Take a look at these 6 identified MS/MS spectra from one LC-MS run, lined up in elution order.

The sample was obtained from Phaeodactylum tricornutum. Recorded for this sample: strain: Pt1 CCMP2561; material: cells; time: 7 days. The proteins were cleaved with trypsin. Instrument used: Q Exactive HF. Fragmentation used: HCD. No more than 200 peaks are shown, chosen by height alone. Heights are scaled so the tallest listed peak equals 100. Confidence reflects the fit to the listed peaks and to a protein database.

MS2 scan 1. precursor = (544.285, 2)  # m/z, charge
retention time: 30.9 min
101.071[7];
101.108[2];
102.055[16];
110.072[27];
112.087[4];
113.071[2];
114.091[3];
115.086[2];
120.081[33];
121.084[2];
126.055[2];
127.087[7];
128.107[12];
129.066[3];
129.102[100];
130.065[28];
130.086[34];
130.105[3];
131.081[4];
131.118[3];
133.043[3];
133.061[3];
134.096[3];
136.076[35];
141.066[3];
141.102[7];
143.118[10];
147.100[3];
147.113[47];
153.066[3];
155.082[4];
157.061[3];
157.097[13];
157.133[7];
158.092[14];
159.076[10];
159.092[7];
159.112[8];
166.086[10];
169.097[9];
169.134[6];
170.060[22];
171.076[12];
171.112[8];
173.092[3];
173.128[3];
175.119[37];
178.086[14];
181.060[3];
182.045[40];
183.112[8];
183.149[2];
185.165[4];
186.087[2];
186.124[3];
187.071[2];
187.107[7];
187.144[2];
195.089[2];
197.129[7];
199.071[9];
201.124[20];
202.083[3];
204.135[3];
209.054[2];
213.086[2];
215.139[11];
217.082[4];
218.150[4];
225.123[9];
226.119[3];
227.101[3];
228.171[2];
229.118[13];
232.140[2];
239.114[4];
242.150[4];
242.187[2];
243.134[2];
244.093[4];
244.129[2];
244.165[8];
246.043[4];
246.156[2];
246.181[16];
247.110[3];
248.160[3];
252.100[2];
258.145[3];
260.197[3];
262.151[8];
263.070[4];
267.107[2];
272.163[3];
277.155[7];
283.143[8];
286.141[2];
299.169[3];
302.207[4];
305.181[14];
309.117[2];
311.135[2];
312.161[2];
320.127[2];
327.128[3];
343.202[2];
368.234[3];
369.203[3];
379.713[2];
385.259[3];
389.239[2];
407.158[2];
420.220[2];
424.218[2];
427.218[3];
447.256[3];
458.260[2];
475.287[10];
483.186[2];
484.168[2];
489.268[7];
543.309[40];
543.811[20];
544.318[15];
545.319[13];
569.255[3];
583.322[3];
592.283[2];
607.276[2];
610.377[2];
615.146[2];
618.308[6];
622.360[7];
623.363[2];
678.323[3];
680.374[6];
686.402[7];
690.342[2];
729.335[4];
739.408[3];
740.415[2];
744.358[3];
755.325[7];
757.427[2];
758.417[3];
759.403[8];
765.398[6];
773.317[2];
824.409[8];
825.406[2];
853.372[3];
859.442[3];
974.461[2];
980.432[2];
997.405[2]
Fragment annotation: 147.113 -> y1 +K | 246.181 -> y2 +V | 489.268 -> y5 +AGD | 618.308 -> y6 +E | 859.442 -> y8 +LQ | 229.118 -> b2 +LD | 129.102 -> y1-H2O | 130.086 -> y1-NH3 | 228.171 -> y2-H2O | 729.335 -> y7-NH3 | 201.124 -> a2 | 101.071 -> immonium Q | 101.108 -> immonium K | 102.055 -> immonium E | 130.105 -> y1-H2O isotope
Interpretation: LDLQEAGDVK
Confidence: firm
Explained intensity: 24%; Bond coverage: 5 of 9

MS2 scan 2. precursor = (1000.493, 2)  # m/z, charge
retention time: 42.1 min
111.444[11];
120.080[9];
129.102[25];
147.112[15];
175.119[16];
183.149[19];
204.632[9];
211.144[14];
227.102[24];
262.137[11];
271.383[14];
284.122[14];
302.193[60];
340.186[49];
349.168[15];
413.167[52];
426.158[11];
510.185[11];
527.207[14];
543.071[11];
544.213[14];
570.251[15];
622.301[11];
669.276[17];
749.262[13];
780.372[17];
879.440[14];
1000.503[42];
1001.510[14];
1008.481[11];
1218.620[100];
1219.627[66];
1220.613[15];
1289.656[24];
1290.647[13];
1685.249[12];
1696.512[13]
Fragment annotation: 147.112 -> y1 +K | 262.137 -> y2 +D | 349.168 -> y3 +S | 622.301 -> y6 +TTA | 780.372 -> y8 +TG | 879.440 -> y9 +V | 1008.481 -> y10 +E | 1218.620 -> y12 +PL | 1289.656 -> y13 +A | 211.144 -> b2 +LP | 340.186 -> b3 +E | 1220.613 -> b12 | 129.102 -> y1-H2O | 183.149 -> a2 | 227.102 -> int(PE) | 284.122 -> int(PEG) | 413.167 -> int(PEGE) | 527.207 -> int(PEGEN) | 1219.627 -> y12 isotope
Interpretation: LPEGENAAPLEVTGTTASDK
Confidence: firm
Explained intensity: 63%; Bond coverage: 11 of 19

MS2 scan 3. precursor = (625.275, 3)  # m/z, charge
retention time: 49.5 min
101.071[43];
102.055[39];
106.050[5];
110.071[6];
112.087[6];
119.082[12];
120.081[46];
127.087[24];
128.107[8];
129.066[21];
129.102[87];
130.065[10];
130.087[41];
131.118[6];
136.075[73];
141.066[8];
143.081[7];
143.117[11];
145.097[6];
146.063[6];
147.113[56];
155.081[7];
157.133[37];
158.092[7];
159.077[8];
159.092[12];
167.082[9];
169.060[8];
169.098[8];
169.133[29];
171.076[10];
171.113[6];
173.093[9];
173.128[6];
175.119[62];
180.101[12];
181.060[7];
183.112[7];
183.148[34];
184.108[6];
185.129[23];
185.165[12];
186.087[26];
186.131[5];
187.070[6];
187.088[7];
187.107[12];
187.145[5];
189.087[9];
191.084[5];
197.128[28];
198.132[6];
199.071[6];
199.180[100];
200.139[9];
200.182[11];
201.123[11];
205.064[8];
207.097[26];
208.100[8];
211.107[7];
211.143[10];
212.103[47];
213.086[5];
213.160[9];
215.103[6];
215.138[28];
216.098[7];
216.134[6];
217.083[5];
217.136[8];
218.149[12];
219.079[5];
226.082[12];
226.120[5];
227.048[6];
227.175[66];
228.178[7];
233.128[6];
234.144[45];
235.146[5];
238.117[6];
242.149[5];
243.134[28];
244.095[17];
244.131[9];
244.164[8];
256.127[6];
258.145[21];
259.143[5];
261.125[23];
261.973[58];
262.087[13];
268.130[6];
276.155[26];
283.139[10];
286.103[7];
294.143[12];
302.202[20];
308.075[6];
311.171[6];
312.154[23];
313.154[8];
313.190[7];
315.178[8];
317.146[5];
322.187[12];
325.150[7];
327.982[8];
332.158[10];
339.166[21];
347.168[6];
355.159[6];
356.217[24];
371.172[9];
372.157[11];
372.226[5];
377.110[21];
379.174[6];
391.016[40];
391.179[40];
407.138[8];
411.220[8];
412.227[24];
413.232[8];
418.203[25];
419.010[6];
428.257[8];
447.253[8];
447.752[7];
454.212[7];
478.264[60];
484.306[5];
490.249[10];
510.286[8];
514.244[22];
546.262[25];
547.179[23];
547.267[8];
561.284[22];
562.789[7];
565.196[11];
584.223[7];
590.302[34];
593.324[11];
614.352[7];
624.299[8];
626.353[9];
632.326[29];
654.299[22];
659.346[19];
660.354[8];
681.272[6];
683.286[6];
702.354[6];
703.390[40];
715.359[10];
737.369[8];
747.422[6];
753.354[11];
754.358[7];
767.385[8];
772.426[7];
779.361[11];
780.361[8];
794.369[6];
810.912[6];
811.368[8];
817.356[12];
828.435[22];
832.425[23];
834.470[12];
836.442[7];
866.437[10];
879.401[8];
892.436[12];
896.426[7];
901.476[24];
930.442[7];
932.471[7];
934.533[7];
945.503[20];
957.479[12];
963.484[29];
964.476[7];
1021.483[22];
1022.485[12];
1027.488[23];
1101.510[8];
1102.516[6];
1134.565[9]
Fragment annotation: 147.113 -> y1 +K | 234.144 -> y2 +S | 510.286 -> y4 +YI | 817.356 -> y6 +C(+57.02)M(+15.99) | 930.442 -> y7 +L | 1027.488 -> y8 +P | 514.244 -> y8++ | 262.087 -> b2 +TC(+57.02) | 377.110 -> b3 +D | 565.196 -> b5 +TS | 129.102 -> y1-H2O | 130.087 -> y1-NH3 | 216.134 -> y2-H2O | 593.324 -> y5-CH4SO | 753.354 -> y6-CH4SO | 866.437 -> y7-CH4SO | 547.179 -> b5-H2O | 136.075 -> immonium Y | 235.146 -> y2 isotope | 754.358 -> y6-CH4SO isotope
Interpretation: TC(+57.02)DTSPNAPLC(+57.02)M(+15.99)YISK
Confidence: good
Explained intensity: 17%; Bond coverage: 9 of 15

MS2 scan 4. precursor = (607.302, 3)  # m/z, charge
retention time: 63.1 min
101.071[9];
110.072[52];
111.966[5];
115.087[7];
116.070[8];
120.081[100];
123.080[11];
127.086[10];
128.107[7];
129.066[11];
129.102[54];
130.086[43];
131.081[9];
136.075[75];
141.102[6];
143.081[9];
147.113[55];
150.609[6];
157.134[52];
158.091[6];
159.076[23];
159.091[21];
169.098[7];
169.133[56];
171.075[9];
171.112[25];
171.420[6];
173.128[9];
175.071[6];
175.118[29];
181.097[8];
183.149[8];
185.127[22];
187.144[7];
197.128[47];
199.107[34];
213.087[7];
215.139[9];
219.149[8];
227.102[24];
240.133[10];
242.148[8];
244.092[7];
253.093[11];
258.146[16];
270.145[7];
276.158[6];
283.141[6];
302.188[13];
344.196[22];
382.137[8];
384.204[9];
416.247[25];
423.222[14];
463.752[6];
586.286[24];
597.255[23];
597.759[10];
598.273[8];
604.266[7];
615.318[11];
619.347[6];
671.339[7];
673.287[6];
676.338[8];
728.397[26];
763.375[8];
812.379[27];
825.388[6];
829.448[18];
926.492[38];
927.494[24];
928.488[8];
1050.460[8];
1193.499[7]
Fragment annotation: 147.113 -> y1 +K | 276.158 -> y2 +E | 423.222 -> y3 +F | 586.286 -> y4 +Y | 812.379 -> y6 +PE | 1193.499 -> y9 +HDE | 597.255 -> y9++ | 185.127 -> b2 +LA | 129.102 -> y1-H2O | 130.086 -> y1-NH3 | 258.146 -> y2-H2O | 157.134 -> a2 | 344.196 -> int(PVF) | 382.137 -> int(HDE) | 384.204 -> int(FVH) | 110.072 -> immonium H | 120.081 -> immonium F | 136.075 -> immonium Y | 597.759 -> y9++ isotope
Interpretation: LAPVFVHDEPEYFEK
Confidence: firm
Explained intensity: 46%; Bond coverage: 7 of 14

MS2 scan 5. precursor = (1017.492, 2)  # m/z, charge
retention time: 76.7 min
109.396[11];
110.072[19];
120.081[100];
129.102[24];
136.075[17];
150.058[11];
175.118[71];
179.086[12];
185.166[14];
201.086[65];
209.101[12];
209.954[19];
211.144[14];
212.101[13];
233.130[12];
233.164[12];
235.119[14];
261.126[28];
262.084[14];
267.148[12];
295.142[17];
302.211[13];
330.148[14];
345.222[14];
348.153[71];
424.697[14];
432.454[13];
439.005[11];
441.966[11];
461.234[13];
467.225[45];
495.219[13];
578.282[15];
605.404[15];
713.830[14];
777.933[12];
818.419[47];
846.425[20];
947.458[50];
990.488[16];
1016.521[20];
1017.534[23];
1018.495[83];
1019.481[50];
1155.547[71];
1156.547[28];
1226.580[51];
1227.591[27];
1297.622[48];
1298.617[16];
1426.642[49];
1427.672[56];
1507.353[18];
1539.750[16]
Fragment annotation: 175.118 -> y1 +R | 818.419 -> y7 | 947.458 -> y8 +E | 1155.547 -> y10 +HA | 578.282 -> y10++ | 1226.580 -> y11 +A | 1297.622 -> y12 +A | 1426.642 -> y13 +E | 713.830 -> y13++ | 1539.750 -> y14 +I | 201.086 -> b2 +EA | 348.153 -> b3 +F | 495.219 -> b4 +F | 330.148 -> b3-H2O | 467.225 -> a4 | 209.101 -> int(AH) | 267.148 -> int(FF-CO) | 295.142 -> int(FF) | 461.234 -> int(FIEA) | 110.072 -> immonium H | 120.081 -> immonium F | 1156.547 -> y10 isotope | 1227.591 -> y11 isotope | 1298.617 -> y12 isotope
Interpretation: EAFFIEAAHAEGVEC(+57.02)VVR
Confidence: firm
Explained intensity: 60%; Bond coverage: 10 of 17

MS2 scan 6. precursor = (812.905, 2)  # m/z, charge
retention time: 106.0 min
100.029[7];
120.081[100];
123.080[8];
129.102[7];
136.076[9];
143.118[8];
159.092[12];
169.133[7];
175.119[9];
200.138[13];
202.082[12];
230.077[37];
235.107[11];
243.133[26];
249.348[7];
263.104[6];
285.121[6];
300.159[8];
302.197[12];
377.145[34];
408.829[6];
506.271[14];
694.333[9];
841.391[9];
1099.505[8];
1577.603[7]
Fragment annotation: 175.119 -> y1 +R | 506.271 -> y4 +PFS | 694.333 -> y6 +GM | 143.118 -> a2 | 235.107 -> int(FS) | 243.133 -> int(LE) | 120.081 -> immonium F
Interpretation: AVLELEEFGMPFSR
Confidence: good
Explained intensity: 45%; Bond coverage: 3 of 13